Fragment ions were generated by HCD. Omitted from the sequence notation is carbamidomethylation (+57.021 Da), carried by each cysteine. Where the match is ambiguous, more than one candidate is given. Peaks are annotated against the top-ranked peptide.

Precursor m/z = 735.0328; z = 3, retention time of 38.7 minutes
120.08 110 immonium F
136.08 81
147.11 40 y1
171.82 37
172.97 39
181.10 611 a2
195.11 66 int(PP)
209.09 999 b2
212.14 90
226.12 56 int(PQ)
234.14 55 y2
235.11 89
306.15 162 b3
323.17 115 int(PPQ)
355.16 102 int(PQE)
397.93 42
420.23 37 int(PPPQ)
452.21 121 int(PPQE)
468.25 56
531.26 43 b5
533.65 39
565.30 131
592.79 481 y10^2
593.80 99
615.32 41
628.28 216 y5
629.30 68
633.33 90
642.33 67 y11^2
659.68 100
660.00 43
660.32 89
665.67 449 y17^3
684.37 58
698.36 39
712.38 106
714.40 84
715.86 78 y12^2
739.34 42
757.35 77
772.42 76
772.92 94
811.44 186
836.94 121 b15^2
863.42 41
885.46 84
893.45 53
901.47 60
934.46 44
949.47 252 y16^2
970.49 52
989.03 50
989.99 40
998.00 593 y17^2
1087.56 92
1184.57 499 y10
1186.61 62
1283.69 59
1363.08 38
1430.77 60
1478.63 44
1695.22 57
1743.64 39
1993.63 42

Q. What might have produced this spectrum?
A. [Gln->pyro-Glu]-QPPPQEIFVPTTKEPCHSK [secure, 99%]